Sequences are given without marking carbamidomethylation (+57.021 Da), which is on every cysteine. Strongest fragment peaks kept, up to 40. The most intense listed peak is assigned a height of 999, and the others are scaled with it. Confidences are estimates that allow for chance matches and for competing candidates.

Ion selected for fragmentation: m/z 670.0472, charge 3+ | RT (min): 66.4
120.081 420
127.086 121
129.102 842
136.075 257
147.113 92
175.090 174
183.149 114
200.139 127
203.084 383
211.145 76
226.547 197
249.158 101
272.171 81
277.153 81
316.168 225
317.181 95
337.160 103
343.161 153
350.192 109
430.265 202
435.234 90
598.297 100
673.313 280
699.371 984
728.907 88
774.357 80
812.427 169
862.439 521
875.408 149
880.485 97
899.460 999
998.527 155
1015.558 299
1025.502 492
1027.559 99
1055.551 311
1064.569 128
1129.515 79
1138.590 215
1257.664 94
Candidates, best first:
- AKVFVTYAIPDKGINMLK	low, 60%
Explained peaks:
* 120.081 = Imm-F
* 129.102 = y1-H2O
* 136.075 = Imm-Y
* 147.113 = y1
* 200.139 = b2
* 880.485 = b8
* 998.527 = y9-NH3
* 1015.558 = y9
Probably co-isolated: AMLYYPQELGR (2+), giving b2 203.084, b3 316.168, y7 862.439, y8 1025.502, y9 1138.590

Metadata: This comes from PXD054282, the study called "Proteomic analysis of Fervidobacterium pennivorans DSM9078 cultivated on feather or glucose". In terms of species, the sample is from Fervidobacterium pennivorans DSM 9078. Proteins were subjected to digestion with trypsin. The peptides were measured on Orbitrap Exploris 480.